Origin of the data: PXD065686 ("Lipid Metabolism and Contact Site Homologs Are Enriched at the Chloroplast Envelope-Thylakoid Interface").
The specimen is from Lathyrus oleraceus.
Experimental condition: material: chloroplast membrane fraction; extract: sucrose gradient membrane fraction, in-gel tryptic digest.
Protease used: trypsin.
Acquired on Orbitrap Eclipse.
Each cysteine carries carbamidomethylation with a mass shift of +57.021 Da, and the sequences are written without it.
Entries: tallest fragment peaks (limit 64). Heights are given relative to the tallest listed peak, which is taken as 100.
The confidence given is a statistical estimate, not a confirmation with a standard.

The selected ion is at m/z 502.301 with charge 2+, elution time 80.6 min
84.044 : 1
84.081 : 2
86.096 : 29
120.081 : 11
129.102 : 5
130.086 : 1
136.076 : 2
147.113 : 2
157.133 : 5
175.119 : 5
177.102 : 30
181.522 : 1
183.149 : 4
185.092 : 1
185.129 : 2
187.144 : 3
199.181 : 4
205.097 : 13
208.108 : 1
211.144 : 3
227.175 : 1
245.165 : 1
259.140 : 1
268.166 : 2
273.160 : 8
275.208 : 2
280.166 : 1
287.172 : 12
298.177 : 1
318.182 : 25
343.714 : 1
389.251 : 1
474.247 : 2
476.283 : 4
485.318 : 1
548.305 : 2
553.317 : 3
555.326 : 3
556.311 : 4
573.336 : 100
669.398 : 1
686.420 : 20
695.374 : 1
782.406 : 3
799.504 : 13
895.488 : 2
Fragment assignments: y5 = 573.34, a2 = 177.10, imm(L/I) = 86.10, b3 = 318.18, y6 = 686.42, b2 = 205.10, y7 = 799.50, y5²⁺ = 287.17, imm(F) = 120.08, y1 = 175.12, y4 = 476.28, int LL-CO = 199.18, y5-NH3 = 556.31, int LP-CO = 183.15, y5-H2O = 555.33, int LP = 211.14, int LL = 227.18, y6²⁺ = 343.71, y3 = 389.25, int LPS-H2O = 280.17, int LPS = 298.18, y6-NH3 = 669.40, y2-NH3 = 259.14, int PS = 185.09
Proposed peptides:
1) GFLLPSLTR [99%]
Bond coverage: 6 of 8
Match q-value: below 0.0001
Protein: CAAX prenyl protease 2/Lysostaphin resistance protein A-like domain-containing protein (KIW84_065268, A0A9D4WEY8)